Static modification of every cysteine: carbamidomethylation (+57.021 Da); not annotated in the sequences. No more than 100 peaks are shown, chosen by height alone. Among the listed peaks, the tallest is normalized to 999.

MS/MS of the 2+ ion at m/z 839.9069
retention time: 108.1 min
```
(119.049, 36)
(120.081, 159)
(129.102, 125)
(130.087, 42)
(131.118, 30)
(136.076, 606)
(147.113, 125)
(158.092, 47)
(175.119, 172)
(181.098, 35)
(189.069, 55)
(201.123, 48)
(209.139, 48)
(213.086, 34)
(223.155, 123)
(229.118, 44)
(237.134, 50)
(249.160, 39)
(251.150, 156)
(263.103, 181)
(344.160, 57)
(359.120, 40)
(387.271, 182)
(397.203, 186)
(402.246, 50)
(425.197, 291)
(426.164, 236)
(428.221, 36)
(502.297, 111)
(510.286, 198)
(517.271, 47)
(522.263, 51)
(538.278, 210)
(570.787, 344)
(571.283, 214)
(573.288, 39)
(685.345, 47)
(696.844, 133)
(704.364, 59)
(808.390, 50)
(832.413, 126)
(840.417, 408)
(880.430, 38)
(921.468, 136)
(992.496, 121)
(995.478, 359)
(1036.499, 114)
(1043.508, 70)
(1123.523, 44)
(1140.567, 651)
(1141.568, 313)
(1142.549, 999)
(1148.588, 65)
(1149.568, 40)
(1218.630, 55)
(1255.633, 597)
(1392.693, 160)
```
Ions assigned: 120.081 = immonium F, 136.076 = immonium Y, 158.092 = y1-NH3, 175.119 = y1, 263.103 = b2, 402.246 = y3, 426.164 = b3, 517.271 = y4, 522.263 = y9^2, 570.787 = y10^2, 571.283 = y10^2 isotope, 832.413 = b7, 1043.508 = y9, 1123.523 = y10-NH3, 1140.567 = y10, 1141.568 = y10 isotope
Suggested sequence: FDYIPPVNTDDLNR
Confidence: firm, 99%
Other possibilities: none
Monoisotopic mass: 1677.7999 Da
Precursor mass error: -0.4 ppm
Bonds covered: 8 of 13
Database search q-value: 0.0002
Species: Mus musculus
Precursor neutral mass: 1677.799 Da

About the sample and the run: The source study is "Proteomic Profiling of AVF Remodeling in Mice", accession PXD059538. Sample origin: Mus musculus. Conditions of this sample: material: inferior vena cava tissue; time: postoperative day 7. The protease used was trypsin. What were the spectra measured on? Q Exactive HF.